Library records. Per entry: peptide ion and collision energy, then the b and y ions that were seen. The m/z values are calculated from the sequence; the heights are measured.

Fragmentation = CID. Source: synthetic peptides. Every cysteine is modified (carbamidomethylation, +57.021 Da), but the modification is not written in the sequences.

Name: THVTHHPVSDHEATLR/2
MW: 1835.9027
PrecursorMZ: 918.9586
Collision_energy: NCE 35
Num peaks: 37
288.203 1 y2
338.182 4 b3
389.251 1 y3
439.230 2 b4
460.288 6 y4
464.728 1 y8^2
514.262 1 y9^2
562.788 1 y10^2
576.289 8 b5
589.330 2 y5
631.318 3 y11^2
689.318 1 b12^2
699.847 2 y12^2
713.348 33 b6
724.837 1 b13^2
726.389 47 y6
750.371 7 y13^2
775.361 1 b14^2
799.905 13 y14^2
810.401 1 b7
831.903 1 b15^2
841.416 3 y7
868.435 3 y15^2
928.448 4 y8
996.501 1 b9
1027.517 2 y9
1111.528 27 b10
1124.569 100 y10
1248.587 1 b11
1261.628 35 y11
1377.629 4 b12
1398.687 9 y12
1448.667 1 b13
1499.735 7 y13
1549.714 1 b14
1598.803 1 y14
1662.798 2 b15

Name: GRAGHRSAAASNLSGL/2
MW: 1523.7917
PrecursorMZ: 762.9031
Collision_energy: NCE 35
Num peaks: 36
214.130 1 b2
276.155 5 y3
285.167 7 b3
342.188 13 b4
389.239 14 y4
397.212 10 b8^2
432.731 12 b9^2
468.250 22 b10^2
479.247 14 b5
503.282 19 y5
511.766 9 b11^2
568.787 57 b12^2
590.314 8 y6
592.313 4 y12^2
620.823 12 y13^2
625.329 32 b13^2
635.348 28 b6
656.342 15 y14^2
661.352 28 y7
668.845 21 b14^2
697.356 100 b15^2
732.389 28 y8
734.392 8 y15^2
793.418 4 b8
803.426 5 y9
864.455 6 b9
890.458 14 y10
935.492 5 b10
1022.524 5 b11
1046.559 12 y11
1136.567 6 b12
1183.618 13 y12
1240.639 16 y13
1249.651 2 b13
1311.676 34 y14
1393.704 1 b15

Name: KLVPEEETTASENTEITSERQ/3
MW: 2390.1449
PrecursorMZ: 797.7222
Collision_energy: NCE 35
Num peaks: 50
242.186 1 b2
260.130 1 y4^2
284.179 1 b5^2
303.178 16 y2
341.255 22 b3
348.700 1 b6^2
367.196 1 y6^2
413.221 2 b7^2
431.717 2 y7^2
432.220 19 y3
438.307 2 b4
482.241 2 y8^2
514.269 2 b9^2
519.252 59 y4
539.262 7 y9^2
549.787 6 b10^2
567.350 4 b5
593.304 10 b11^2
620.300 100 y5
647.299 9 y11^2
657.825 10 b12^2
696.393 11 b6
714.846 13 b13^2
733.342 72 y13^2
733.384 72 y6
825.435 6 b7
829.891 58 b15^2
848.387 4 y15^2
862.427 30 y7
912.908 2 y16^2
926.483 6 b8
936.957 66 b17^2
963.474 17 y8
977.430 2 y17^2
1025.956 40 y18^2
1027.531 35 b9
1044.995 15 b19^2
1075.490 6 y19^2
1077.517 14 y9
1098.568 17 b10
1132.032 4 y20^2
1185.600 6 b11
1206.560 4 y10
1293.592 5 y11
1314.642 7 b12
1364.629 1 y12
1428.685 4 b13
1465.677 1 y13
1529.733 1 b14
1658.776 1 b15

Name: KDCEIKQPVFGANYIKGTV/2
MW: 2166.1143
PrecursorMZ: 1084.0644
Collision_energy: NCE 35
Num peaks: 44
404.160 16 b3
404.250 16 y4
517.334 8 y5
533.202 6 b4
535.287 2 y10^2
623.318 1 b10^2
633.348 1 y12^2
646.286 22 b5
680.398 6 y6
687.348 1 b12^2
697.377 3 y13^2
744.369 3 b13^2
761.425 4 y14^2
774.381 32 b6
794.441 9 y7
817.967 8 y15^2
825.901 10 b14^2
865.478 8 y8
882.443 27 b15^2
882.488 27 y16^2
902.440 40 b7
922.499 22 y9
946.490 42 b16^2
962.503 71 y17^2
975.001 23 b17^2
999.493 5 b8
1020.017 40 y18^2
1025.525 66 b18^2
1069.568 19 y10
1098.561 16 b9
1168.636 3 y11
1245.630 26 b10
1265.689 100 y12
1302.651 6 b11
1373.688 11 b12
1393.747 12 y13
1487.731 8 b13
1521.842 23 y14
1634.927 10 y15
1650.794 11 b14
1763.879 26 b15
1763.969 26 y16
1891.974 1 b16
1924.000 1 y17

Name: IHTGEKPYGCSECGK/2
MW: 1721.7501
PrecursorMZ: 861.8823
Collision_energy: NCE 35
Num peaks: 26
251.150 9 b2
352.198 13 b3
364.165 7 y3
409.219 5 b4
492.251 3 b9^2
538.262 16 b5
580.240 18 y5
657.776 4 y11^2
666.357 16 b6
686.287 3 y12^2
736.811 17 y13^2
740.270 4 y6
760.319 12 b13^2
763.410 4 b7
788.830 43 b14^2
797.292 40 y7
926.473 4 b8
960.355 11 y8
983.495 4 b9
1057.408 100 y9
1143.525 15 b10
1185.503 17 y10
1314.545 8 y11
1359.600 8 b12
1371.567 18 y12
1472.615 39 y13

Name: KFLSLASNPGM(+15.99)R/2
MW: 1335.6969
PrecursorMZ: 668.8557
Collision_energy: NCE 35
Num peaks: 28
276.171 2 b2
322.154 2 y2
339.155 2 y6^2
374.224 1 b7^2
379.176 1 y3
389.255 4 b3
431.245 1 b8^2
474.732 1 y9^2
476.229 14 y4
476.287 14 b4
508.282 1 b10^2
531.274 2 y10^2
581.800 1 b11^2
589.371 9 b5
590.271 9 y5
604.808 26 y11^2
660.408 100 b6
677.304 12 y6
747.440 3 b7
748.341 17 y7
861.425 13 y8
861.483 13 b8
948.457 11 y9
958.536 2 b9
1015.557 1 b10
1061.541 10 y10
1162.593 1 b11
1208.609 8 y11

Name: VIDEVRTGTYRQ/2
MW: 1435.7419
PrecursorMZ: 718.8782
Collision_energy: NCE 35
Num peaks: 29
213.160 2 b2
303.178 3 y2
328.187 4 b3
363.182 1 y6^2
407.227 1 b7^2
441.233 3 y7^2
457.229 6 b4
466.241 4 y3
486.261 1 b9^2
490.767 92 y8^2
555.289 100 y9^2
556.298 20 b5
567.289 4 y4
567.793 1 b10^2
612.802 12 y10^2
624.310 19 y5
645.844 85 b11^2
669.344 2 y11^2
712.399 8 b6
725.358 14 y6
813.446 3 b7
870.468 2 b8
881.459 1 y7
971.516 5 b9
980.527 1 y8
1109.570 1 y9
1134.579 6 b10
1224.597 1 y10
1290.680 1 b11

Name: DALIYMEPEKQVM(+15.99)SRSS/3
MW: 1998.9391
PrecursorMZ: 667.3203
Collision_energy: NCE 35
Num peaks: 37
187.071 1 b2
193.082 1 y2
292.129 1 y5^2
300.155 13 b3
341.663 1 y6^2
405.692 1 y7^2
413.239 9 b4
436.215 2 y4
469.740 1 y8^2
534.261 1 y9^2
576.303 5 b5
582.788 8 y10^2
583.250 11 y5
595.792 1 b10^2
647.309 12 y11^2
682.319 2 y6
707.343 3 b6
709.355 7 b12^2
712.829 20 y12^2
782.873 3 b13^2
794.361 100 y13^2
810.377 1 y7
826.389 1 b14^2
836.386 4 b7
850.903 50 y14^2
904.440 7 b15^2
907.445 11 y15^2
933.439 1 b8
938.472 1 y8
947.956 3 b16^2
1062.481 1 b9
1067.515 1 y9
1164.568 1 y10
1190.576 1 b10
1318.635 1 b11
1417.703 1 b12
1424.651 1 y12